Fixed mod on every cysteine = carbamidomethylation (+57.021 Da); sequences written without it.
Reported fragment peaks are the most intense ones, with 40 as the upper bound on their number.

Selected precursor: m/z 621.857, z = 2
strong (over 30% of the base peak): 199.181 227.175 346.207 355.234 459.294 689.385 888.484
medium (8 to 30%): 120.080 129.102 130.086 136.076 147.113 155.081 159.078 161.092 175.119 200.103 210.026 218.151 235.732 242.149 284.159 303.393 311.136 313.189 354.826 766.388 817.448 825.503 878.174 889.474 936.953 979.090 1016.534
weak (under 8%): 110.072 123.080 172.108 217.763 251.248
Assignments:
147.113: y1 +K
218.151: y2 +A
346.207: y4 +GA
459.294: y5 +I
689.385: y7 +TE
817.448: y8 +Q
888.484: y9 +A
1016.534: y10 +Q
227.175: b2 +LL
355.234: b3 +Q
129.102: y1-H2O
130.086: y1-NH3
199.181: a2
172.108: internal QA-CO
200.103: internal QA
242.149: internal LQ
313.189: internal LQA
Peptide call: LLQAQTEIGAAK
Chance of being right: 99%
Mods: none
Elemental formula: C54H95N15O18
Share of listed intensity explained: 68%
Cleavages seen: 8 of 11
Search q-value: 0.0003
Precursor neutral mass: 1241.699 Da

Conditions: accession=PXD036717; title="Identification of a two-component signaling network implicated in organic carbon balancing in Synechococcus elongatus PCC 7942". The origin of the sample is Synechococcus elongatus PCC 7942 = FACHB-805. The sample: strain: PCC 7942; material: cells; genotype: sucrose export strain (CscB-SPS); extract: streptavidin-enriched biotinylated proteins; comparison: RpaA-APEX2 bait versus parent strain without fusion. Digestion of the proteins employed trypsin. Measured on Q Exactive. These are deconvoluted peaks, so an ion of higher charge, the precursor included, can appear at its 1+ m/z.